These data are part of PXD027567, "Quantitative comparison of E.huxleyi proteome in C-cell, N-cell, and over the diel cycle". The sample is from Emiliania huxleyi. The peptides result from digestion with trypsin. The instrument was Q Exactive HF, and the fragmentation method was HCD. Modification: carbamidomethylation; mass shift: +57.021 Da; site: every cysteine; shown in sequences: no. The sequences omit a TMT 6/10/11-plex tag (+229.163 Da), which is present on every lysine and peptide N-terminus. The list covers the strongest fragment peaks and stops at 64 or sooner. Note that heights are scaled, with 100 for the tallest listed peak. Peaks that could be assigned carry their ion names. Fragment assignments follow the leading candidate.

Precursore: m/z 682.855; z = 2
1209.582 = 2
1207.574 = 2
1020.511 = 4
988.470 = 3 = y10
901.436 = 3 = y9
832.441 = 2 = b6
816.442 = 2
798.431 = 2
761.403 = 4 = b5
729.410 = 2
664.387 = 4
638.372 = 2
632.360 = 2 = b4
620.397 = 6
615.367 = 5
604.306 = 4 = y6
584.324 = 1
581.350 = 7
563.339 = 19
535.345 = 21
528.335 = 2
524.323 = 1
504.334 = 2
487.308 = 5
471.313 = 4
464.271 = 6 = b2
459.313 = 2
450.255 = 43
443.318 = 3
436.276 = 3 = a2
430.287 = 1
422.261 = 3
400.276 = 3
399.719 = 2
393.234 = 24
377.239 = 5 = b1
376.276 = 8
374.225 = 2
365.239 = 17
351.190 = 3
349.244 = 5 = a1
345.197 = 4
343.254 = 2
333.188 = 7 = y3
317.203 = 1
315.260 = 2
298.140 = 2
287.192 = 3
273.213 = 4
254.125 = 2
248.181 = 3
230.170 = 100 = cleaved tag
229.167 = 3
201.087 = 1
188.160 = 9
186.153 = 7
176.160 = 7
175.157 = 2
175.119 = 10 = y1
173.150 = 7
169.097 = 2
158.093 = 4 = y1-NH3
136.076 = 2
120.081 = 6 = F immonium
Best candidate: FSPAEAAEGTR, 90%
Molecular formula: C56[13C]4H94N15[15N]O20 | Share of listed intensity explained: 38% | Bond coverage: 7 of 10 | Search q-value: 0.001 | Organism: Emiliania huxleyi | Neutral mass: 1363.695 Da